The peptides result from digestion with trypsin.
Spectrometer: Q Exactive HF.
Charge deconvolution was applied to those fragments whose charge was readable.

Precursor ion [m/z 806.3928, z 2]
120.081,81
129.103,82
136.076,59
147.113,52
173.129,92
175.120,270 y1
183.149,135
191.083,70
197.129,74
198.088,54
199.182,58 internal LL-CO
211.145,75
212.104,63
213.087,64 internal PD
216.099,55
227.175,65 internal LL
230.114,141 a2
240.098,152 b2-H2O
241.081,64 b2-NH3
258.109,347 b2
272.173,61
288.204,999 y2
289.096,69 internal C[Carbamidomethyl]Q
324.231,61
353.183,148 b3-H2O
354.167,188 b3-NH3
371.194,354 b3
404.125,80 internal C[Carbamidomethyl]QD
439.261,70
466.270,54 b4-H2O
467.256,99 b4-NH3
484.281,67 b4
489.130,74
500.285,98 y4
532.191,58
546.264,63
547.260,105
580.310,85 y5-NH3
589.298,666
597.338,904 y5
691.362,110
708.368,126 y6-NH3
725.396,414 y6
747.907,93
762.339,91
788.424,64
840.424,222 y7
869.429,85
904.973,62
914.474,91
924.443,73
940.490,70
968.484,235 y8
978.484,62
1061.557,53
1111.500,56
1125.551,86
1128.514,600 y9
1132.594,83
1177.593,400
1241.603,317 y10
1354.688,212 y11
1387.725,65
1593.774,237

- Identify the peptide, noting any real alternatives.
  QELLC[Carbamidomethyl]QDQPPDLR
Est. probability: 0.99

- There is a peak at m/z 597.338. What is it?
  mz=597.338; ion=y5; description=the last 5 residues (PPDLR), charge 1+

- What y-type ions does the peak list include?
  y1, y2, y4, y5, y6, y7, y8, y9, y10 and y11.

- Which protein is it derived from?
  Helix-turn-helix protein (SRIMR7_20385, A0ABY3Z2H9), residues 145 to 157.